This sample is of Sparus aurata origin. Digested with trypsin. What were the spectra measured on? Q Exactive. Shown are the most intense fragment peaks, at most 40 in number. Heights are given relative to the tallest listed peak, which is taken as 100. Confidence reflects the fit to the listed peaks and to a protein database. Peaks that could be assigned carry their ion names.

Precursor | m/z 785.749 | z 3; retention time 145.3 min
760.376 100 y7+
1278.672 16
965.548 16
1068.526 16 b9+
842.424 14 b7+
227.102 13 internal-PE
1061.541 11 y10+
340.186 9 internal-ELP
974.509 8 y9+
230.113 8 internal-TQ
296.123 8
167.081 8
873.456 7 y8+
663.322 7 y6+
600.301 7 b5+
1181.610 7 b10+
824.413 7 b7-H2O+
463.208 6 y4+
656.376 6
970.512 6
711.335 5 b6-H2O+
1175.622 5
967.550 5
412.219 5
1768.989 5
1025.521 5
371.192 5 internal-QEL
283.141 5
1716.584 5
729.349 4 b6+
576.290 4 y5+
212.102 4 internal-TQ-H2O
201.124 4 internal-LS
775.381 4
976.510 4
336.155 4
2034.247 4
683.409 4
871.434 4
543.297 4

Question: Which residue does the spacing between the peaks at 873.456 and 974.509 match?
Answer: Gap: 101.053 | Match: threonine (T) | Residue mass: 101.048

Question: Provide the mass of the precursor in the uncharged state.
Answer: Neutral mass: 2354.225 Da; formula: (m/z − 1.00728) × 3.

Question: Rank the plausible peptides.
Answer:
1. ELTQQELPEILSTLPSLAGC[Carbamidomethyl]R - 99%

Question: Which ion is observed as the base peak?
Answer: The peak at m/z 760.376 is the ion y7+, which here means the last 7 residues (PSLAGCR), charge 1+.

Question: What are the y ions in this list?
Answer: y4, y5, y6, y7, y8, y9 and y10.